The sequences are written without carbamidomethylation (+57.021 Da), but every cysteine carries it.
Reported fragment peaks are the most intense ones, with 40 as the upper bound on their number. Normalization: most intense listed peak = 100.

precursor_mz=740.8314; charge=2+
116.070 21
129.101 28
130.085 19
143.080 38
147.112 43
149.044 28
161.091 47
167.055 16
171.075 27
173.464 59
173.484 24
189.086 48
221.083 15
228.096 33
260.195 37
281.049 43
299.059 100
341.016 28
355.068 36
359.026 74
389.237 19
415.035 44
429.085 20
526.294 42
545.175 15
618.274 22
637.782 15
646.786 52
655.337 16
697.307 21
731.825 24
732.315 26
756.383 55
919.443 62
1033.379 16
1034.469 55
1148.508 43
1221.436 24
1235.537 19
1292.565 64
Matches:
1. STGSNDYTEHEIK	99%
Elemental formula: C61H93N17O26
Precursor error: +0.3 ppm
Intensity explained: 59%
Bonds covered: 12 of 12
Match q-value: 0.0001
Protein match: Basigin isoform X1 (ROHU_003888, A0A498NT52)
Position in protein: 154-166
Species: Labeo rohita
Residues the ladder does not order: none
Assignments:
  147.11 y1
  260.20 y2
  389.24 y3
  526.29 y4
  655.34 y5
  756.38 y6
  919.44 y7
  1034.47 y8
  1148.51 y9
  1235.54 y10
  618.27 y10++
  1292.57 y11
  646.79 y11++
  697.31 y12++
  189.09 b2
  129.10 y1-H2O
  130.09 y1-NH3
  637.78 y11-H2O++
  171.08 b2-H2O
  228.10 b3-H2O
  545.18 b6-NH3
  161.09 a2
  731.83 p-H2O++
  732.32 p-NH3++

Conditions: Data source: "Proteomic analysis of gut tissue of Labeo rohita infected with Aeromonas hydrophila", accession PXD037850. Material from Labeo rohita was analysed. Sample conditions: material: intestine tissue; treatment: vehicle (PBS injection); time: 48 hours post infection. The peptides result from digestion with trypsin. Fragmentation by HCD; spectra measured on Orbitrap Fusion.